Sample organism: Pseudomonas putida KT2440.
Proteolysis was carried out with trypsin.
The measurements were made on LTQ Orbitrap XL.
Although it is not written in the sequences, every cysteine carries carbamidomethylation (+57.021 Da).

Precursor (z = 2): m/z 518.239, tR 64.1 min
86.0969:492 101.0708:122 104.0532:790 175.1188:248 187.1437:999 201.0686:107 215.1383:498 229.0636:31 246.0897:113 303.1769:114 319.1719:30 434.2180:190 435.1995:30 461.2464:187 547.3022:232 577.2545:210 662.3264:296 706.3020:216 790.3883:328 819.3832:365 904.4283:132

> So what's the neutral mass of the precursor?
It comes to 1034.463 Da, via (m/z − 1.00728) × 2.

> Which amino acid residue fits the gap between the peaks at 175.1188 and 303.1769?
The interval measures 128.0581 and matches glutamine (Q), residue mass 128.0586.

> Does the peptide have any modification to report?
No reportable modification.

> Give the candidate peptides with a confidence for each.
1. MNQDLMQR (0.99)

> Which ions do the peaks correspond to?
ion	m/z
imm(M)	104.0532
imm(L/I)	86.0969
y6	790.3883
y5	662.3264
y1	175.1188
y4	547.3022
y3	434.2180
y7	904.4283
imm(Q)	101.0708
y2	303.1769
b2	246.0897
b2-17	229.0636

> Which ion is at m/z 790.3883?
m/z 790.3883 is y6: the last 6 residues (QDLMQR), charge 1+.